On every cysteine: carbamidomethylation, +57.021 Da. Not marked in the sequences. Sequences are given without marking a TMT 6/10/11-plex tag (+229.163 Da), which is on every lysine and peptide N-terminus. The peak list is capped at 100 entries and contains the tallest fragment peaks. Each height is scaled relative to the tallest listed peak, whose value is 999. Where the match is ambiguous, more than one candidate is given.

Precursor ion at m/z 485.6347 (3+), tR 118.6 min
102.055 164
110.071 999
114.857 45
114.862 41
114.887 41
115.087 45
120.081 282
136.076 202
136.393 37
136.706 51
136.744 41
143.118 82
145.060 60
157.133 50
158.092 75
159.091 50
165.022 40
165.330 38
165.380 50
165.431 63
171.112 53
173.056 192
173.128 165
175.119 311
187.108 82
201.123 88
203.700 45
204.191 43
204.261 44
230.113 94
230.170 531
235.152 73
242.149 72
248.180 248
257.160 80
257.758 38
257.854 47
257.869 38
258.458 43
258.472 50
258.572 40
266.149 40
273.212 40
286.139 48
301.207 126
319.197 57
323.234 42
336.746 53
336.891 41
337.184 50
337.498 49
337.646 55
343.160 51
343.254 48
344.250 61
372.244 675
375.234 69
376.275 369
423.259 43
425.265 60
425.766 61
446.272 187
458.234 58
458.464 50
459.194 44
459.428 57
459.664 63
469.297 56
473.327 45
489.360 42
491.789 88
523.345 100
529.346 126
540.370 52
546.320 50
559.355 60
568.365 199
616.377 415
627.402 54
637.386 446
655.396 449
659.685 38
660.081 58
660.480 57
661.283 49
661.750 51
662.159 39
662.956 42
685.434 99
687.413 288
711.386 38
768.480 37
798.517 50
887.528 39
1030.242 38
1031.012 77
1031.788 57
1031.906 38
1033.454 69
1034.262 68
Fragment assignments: 175.119 = y1 +R, 375.234 = y3 +TV, 446.272 = y4 +A, 559.355 = y5 +L, 616.377 = y6 +G, 687.413 = y7 +A, 887.528 = y9 +SL, 301.207 = b1 +A, 372.244 = b2 +A, 469.297 = b3 +P, 568.365 = b4 +V, 655.396 = b5 +S, 768.480 = b6 +L, 158.092 = y1-NH3, 257.160 = y2-NH3, 637.386 = b5-H2O, 273.212 = a1, 344.250 = a2, 540.370 = a4, 627.402 = a5, 242.149 = int LAG, 230.170 = tag ion
Best match: AAPVSLAGLATVR
Match probability: 99%
Not ruled out: none
Monoisotopic mass: 1453.8820 Da
Mass error: +0.2 ppm
Matched intensity: 40%
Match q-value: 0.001
Source protein: Disabled homolog 2-interacting protein (Dab2ip, Q3UHC7)
Residues: 789-801
Organism: Mus musculus
Measured neutral mass: 1453.882 Da
Residues whose order the peaks leave open: T11-V12

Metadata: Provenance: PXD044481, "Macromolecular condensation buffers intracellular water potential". The sample was obtained from Mus musculus. Recorded for this sample: material: primary lung fibroblasts; tmt channels: control, hypoosmotic, hyperosmotic, low temperature, high temperature (duplicates) mixed in one run. The proteins had been digested by trypsin. Instrument: Q Exactive, HCD.